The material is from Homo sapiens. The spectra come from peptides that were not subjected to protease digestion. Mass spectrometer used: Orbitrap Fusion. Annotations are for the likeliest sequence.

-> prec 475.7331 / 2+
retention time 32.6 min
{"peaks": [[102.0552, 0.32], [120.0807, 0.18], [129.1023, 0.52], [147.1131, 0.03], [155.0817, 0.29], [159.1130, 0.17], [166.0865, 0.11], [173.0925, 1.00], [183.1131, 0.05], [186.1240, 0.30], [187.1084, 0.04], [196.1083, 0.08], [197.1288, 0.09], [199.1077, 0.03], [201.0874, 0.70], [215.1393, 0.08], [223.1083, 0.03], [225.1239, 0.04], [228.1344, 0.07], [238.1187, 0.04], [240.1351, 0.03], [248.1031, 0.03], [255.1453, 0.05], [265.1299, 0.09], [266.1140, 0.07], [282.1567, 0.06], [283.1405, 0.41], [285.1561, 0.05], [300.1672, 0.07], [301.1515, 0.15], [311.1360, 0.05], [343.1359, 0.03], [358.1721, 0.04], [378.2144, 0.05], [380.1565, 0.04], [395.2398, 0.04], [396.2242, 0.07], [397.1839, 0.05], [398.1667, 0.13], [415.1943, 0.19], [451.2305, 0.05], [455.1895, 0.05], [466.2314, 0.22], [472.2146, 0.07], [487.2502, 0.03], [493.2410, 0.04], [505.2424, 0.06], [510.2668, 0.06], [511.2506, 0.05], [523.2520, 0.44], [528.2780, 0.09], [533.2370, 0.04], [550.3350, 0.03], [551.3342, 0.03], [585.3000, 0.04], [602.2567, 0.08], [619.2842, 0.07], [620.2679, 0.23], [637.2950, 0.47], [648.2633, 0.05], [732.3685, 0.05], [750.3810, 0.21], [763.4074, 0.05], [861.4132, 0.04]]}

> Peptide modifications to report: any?
None.

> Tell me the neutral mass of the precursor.
949.452 Da, calculated as (m/z − 1.00728) × 2.

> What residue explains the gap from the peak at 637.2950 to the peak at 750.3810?
The gap amounts to 113.0860; the matching residue is leucine or isoleucine (L/I) at residue mass 113.0841.

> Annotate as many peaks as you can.
* 102.0552 = Imm-E
* 120.0807 = Imm-F
* 166.0865 = y1
* 173.0925 = a2
* 186.1240 = int. GK
* 201.0874 = b2
* 223.1083 = y2
* 228.1344 = int. LN
* 285.1561 = int. LNG
* 300.1672 = int. NGK
* 301.1515 = int. GKD
* 358.1721 = int. GKDG
* 415.1943 = int. NGKD
* 466.2314 = y4
* 505.2424 = y5-H2O
* 523.2520 = y5
* 619.2842 = y6-H2O
* 620.2679 = y6-NH3
* 637.2950 = y6
* 732.3685 = y7-H2O
* 750.3810 = y7
* 861.4132 = y8-H2O

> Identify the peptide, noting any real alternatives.
AELNGKDGF (prob. 99%)

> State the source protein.
Growth factor receptor-bound protein 2 (GRB2, P62993), residues 39 to 47.